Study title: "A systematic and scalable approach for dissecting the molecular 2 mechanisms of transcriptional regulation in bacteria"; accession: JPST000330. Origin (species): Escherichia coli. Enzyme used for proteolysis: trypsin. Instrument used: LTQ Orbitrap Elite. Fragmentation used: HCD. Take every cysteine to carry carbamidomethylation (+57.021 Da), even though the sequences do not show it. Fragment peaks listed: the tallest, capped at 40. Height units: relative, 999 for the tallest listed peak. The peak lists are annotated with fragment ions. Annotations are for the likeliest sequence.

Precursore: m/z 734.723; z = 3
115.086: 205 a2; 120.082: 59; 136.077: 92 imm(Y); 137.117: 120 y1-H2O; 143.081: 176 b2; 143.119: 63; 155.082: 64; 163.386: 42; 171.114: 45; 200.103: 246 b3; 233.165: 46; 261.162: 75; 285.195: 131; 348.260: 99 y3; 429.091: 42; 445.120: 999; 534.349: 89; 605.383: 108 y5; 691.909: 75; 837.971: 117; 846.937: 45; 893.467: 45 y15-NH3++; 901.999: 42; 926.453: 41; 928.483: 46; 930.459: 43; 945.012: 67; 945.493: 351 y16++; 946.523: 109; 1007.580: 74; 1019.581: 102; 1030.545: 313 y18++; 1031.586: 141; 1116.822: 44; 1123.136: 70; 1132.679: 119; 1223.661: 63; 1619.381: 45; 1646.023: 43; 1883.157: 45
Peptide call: AAGLSQYEHLIDDAIAWGK(+8.01)K(+8.01) (confidence 85%)
Calculated mass: 2201.1452 Da | Backbone bonds with an ion: 5 of 19 | Protein: Transaldolase A (talA, P0A869) | Residues: 41-60 | Observed mass: 2201.147 Da